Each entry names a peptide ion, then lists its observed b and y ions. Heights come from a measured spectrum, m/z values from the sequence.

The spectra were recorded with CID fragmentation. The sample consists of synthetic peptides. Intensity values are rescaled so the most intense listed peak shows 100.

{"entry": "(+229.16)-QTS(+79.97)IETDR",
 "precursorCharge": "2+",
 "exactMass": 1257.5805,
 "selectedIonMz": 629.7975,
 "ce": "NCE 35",
 "mass_to_charge": [290.146, 317.164, 358.229, 391.194, 400.663, 451.187, 459.276, 520.236, 633.320, 800.319, 868.401, 901.366, 969.449, 1084.476],
 "y": [18, 3, 46, 100, 17, 8, 51, 53, 3, 14, 58, 14, 15, 72],
 "annotation": ["y2", "y5^2+", "b1", "y3", "y6^2+", "y7^2+", "b2", "y4", "y5", "y6", "b5", "y7", "b6", "b7"]}

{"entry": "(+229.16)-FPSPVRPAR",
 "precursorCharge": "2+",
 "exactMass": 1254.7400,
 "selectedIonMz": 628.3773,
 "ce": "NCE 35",
 "mass_to_charge": [343.209, 348.219, 377.239, 440.262, 457.276, 474.291, 499.310, 505.803, 541.321, 561.323, 598.378, 695.431, 757.445, 782.463, 879.516, 913.546, 1010.598, 1081.636],
 "y": [16, 2, 95, 25, 44, 5, 2, 3, 21, 14, 100, 8, 11, 4, 99, 17, 3, 15],
 "annotation": ["y3", "y6^2+", "b1", "y8^2+", "b6^2+", "b2", "y4", "b7^2+", "b8^2+", "b3", "y5", "y6", "b5", "y7", "y8", "b6", "b7", "b8"]}

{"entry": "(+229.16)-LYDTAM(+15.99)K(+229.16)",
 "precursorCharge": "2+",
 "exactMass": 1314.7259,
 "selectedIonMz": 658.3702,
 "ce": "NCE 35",
 "mass_to_charge": [343.254, 376.276, 506.318, 523.311, 594.348, 621.345, 695.396, 722.392, 793.429, 810.423, 940.465, 973.486],
 "y": [20, 11, 12, 6, 6, 100, 50, 7, 10, 9, 4, 15],
 "annotation": ["b1", "y1", "b2", "y2", "y3", "b3", "y4", "b4", "b5", "y5", "b6", "y6"]}

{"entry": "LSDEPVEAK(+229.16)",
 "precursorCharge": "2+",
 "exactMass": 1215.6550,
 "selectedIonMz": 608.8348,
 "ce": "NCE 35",
 "mass_to_charge": [201.123, 316.150, 376.276, 386.742, 445.193, 447.313, 451.263, 508.777, 542.246, 552.293, 576.355, 641.314, 675.424, 770.357, 772.477, 841.394, 901.519, 1016.546],
 "y": [1, 5, 26, 28, 25, 35, 3, 4, 3, 3, 35, 9, 7, 13, 100, 12, 3, 2],
 "annotation": ["b2", "b3", "y1", "y5^2+", "b4", "y2", "y6^2+", "y7^2+", "b5", "y8^2+", "y3", "b6", "y4", "b7", "y5", "b8", "y6", "y7"]}

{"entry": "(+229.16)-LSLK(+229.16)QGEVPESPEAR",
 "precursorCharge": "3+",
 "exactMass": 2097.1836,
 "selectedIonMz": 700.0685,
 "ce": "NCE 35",
 "mass_to_charge": [246.156, 343.254, 344.667, 393.193, 430.286, 450.818, 472.251, 514.847, 543.370, 559.283, 599.789, 607.879, 657.413, 688.326, 705.940, 770.461, 778.418, 785.379, 813.977, 834.960, 862.503, 878.476, 884.447, 900.628, 927.025, 962.543, 1013.490, 1028.687, 1070.511, 1198.570, 1214.751, 1313.819],
 "y": [26, 6, 1, 3, 4, 13, 5, 19, 10, 39, 2, 76, 72, 3, 3, 47, 6, 50, 30, 7, 1, 17, 18, 2, 100, 10, 2, 1, 8, 3, 4, 12],
 "annotation": ["y2", "b1", "y6^2+", "y7^2+", "b2", "b4^2+", "y4", "b5^2+", "b3", "y5", "y11^2+", "b7^2+", "b8^2+", "y6", "b9^2+", "b10^2+", "y12^2+", "y7", "b11^2+", "y13^2+", "b12^2+", "y14^2+", "y8", "b4", "b13^2+", "b14^2+", "y9", "b5", "y10", "y11", "b7", "b8"]}

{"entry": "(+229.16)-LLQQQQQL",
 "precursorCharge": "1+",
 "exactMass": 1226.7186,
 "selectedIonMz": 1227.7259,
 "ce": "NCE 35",
 "mass_to_charge": [343.254, 456.338, 584.397, 644.336, 712.456, 772.395, 840.514, 885.479, 968.573, 1096.631],
 "y": [2, 13, 31, 1, 39, 2, 54, 4, 74, 100],
 "annotation": ["b1", "b2", "b3", "y5", "b4", "y6", "b5", "y7", "b6", "b7"]}

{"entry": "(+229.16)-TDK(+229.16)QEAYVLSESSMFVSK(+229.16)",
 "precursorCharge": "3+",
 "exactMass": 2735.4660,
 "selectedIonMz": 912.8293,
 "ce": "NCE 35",
 "mass_to_charge": [331.218, 376.276, 402.255, 446.245, 463.308, 464.262, 466.284, 530.806, 562.376, 566.324, 615.815, 647.856, 672.358, 697.390, 709.445, 753.932, 797.448, 803.503, 838.942, 840.485, 861.969, 903.463, 905.485, 927.517, 931.561, 949.001, 967.493, 1014.549, 1060.604, 1088.056, 1131.641, 1137.590, 1143.592, 1146.121, 1181.106, 1203.635, 1230.624, 1294.704, 1343.708, 1393.773, 1442.776, 1506.857, 1676.877, 1722.931],
 "y": [2, 17, 1, 12, 44, 10, 2, 10, 33, 13, 1, 70, 2, 100, 60, 85, 31, 3, 6, 31, 68, 10, 1, 24, 13, 34, 2, 66, 6, 75, 3, 70, 14, 13, 33, 3, 25, 7, 14, 8, 4, 4, 1, 1],
 "annotation": ["b1", "y1", "b3^2+", "b2", "y2", "y6^2+", "b4^2+", "b5^2+", "y3", "b6^2+", "y9^2+", "b7^2+", "y10^2+", "b8^2+", "y4", "b9^2+", "b10^2+", "b3", "y13^2+", "y5", "b11^2+", "y14^2+", "b12^2+", "y6", "b4", "b13^2+", "y15^2+", "y7", "b5", "b15^2+", "b6", "b16^2+", "y8", "y16^2+", "b17^2+", "y17^2+", "y9", "b7", "y10", "b8", "y11", "b9", "y13", "b11"]}

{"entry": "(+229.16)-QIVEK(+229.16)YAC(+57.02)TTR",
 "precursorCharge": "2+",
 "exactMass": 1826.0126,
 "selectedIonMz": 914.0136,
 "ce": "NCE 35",
 "mass_to_charge": [358.229, 377.214, 386.176, 471.313, 528.845, 537.245, 564.805, 570.381, 608.282, 610.376, 629.327, 645.895, 678.861, 699.424, 725.910, 735.403, 771.345, 776.434, 826.958, 1056.682, 1128.603, 1219.745, 1257.646, 1290.782, 1356.714, 1450.813, 1469.798, 1652.908],
 "y": [35, 14, 8, 22, 100, 7, 14, 16, 9, 8, 8, 6, 3, 33, 23, 10, 25, 8, 35, 10, 42, 9, 27, 10, 20, 7, 28, 14],
 "annotation": ["b1", "y3", "y6^2+", "b2", "b5^2+", "y4", "y7^2+", "b3", "y5", "b6^2+", "y8^2+", "b7^2+", "y9^2+", "b4", "b8^2+", "y10^2+", "y6", "b9^2+", "b10^2+", "b5", "y7", "b6", "y8", "b7", "y9", "b8", "y10", "b10"]}

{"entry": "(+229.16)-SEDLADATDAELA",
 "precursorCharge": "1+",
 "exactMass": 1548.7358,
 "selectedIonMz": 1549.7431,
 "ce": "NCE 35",
 "mass_to_charge": [446.245, 561.272, 674.356, 745.393, 860.420, 931.457, 1032.505, 1147.532, 1218.569, 1347.611, 1460.695],
 "y": [2, 34, 14, 18, 100, 20, 13, 95, 29, 80, 63],
 "annotation": ["b2", "b3", "b4", "b5", "b6", "b7", "b8", "b9", "b10", "b11", "b12"]}

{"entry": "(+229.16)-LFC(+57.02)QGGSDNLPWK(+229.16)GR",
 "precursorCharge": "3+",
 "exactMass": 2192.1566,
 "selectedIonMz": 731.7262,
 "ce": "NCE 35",
 "mass_to_charge": [232.140, 343.254, 436.769, 490.323, 493.311, 550.332, 589.398, 607.846, 650.353, 651.362, 679.873, 708.383, 772.413, 775.478, 778.412, 835.433, 852.428, 872.530, 892.455, 925.962, 979.487, 981.519, 985.614, 1010.030, 1094.514, 1099.657, 1208.557, 1214.684, 1321.641, 1415.759],
 "y": [1, 11, 23, 11, 7, 100, 3, 3, 8, 5, 3, 11, 3, 3, 11, 5, 14, 36, 5, 40, 4, 3, 3, 11, 38, 5, 9, 1, 6, 2],
 "annotation": ["y2", "b1", "y5^2+", "b2", "y6^2+", "y7^2+", "y3", "y8^2+", "b3", "y9^2+", "y10^2+", "y11^2+", "y12^2+", "y4", "b4", "b5", "y13^2+", "y5", "b6", "y14^2+", "b7", "b13^2+", "y6", "b14^2+", "b8", "y7", "b9", "y8", "b10", "y11"]}

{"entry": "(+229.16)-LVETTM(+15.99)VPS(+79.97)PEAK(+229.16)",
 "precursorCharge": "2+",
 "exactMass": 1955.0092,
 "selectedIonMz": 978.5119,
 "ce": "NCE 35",
 "mass_to_charge": [343.254, 376.276, 442.323, 447.313, 571.365, 576.355, 642.809, 672.413, 673.408, 773.461, 807.388, 840.407, 920.496, 937.459, 1019.564, 1036.528, 1183.563, 1284.611, 1385.658, 1509.711, 1514.701, 1580.748, 1613.770],
 "y": [12, 14, 6, 17, 47, 2, 2, 43, 100, 11, 3, 38, 92, 58, 87, 5, 3, 3, 4, 4, 1, 6, 1],
 "annotation": ["b1", "y1", "b2", "y2", "b3", "y3", "y9^2+", "b4", "y4", "b5", "y12^2+", "y5", "b6", "y6", "b7", "y7", "y8", "y9", "y10", "b11", "y11", "b12", "y12"]}